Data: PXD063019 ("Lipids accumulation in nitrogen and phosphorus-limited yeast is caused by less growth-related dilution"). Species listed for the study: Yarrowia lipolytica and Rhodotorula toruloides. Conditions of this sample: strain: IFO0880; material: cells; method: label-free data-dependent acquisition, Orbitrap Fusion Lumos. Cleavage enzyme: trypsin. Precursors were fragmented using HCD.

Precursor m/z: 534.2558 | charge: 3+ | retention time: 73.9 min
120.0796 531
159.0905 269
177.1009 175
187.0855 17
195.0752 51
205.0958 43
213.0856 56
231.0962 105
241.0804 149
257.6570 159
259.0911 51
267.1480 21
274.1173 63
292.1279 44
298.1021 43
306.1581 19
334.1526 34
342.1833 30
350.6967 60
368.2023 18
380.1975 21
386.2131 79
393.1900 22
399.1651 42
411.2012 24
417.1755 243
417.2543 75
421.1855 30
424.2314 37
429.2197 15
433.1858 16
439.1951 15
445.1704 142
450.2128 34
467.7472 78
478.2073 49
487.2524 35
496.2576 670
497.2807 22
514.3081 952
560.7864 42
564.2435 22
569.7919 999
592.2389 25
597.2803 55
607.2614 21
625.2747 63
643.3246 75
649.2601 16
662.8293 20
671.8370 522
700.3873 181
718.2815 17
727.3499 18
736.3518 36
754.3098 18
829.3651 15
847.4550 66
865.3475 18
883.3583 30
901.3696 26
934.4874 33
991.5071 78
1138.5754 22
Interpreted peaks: y4 417.2543; y5 514.3081; y5 2+ 257.6570; y6 700.3873; y6 2+ 350.6967; y7 847.4550; y7 2+ 424.2314; y8 934.4874; y8 2+ 467.7472; y9 991.5071; y9 2+ 496.2576; y10 1138.5754; y10 2+ 569.7919; y11 2+ 643.3246; y11 3+ 429.2197; y12 2+ 671.8370; y13 2+ 736.3518; b2 259.0911; b8 901.3696; y5-NH3 497.2807; y6-NH3 2+ 342.1833; y9-H2O 2+ 487.2524; y10-H2O 2+ 560.7864; y12-H2O 2+ 662.8293; y13-H2O 2+ 727.3499; b2-H2O 241.0804; b3-H2O 298.1021; b4-H2O 445.1704; b5-H2O 592.2389; b6-H2O 649.2601; b8-H2O 883.3583; a2 231.0962; int(GF-CO) 177.1009; int(GF) 205.0958; int(FGS-H2O) 274.1173; int(FGS) 292.1279; int(FW-CO) 306.1581; int(FW) 334.1526; int(PGGR) 368.2023; int(SFW) 421.1855; int(FFGS) 439.1951; int(GSFW) 478.2073; F immonium 120.0796; W immonium 159.0905
Proposed sequence: EEGFFGSFWPGGRK (very high)
Formula: C76H101N19O20; Theoretical neutral mass: 1599.7470 Da; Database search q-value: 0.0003; Stretches of unproven order: G11-K14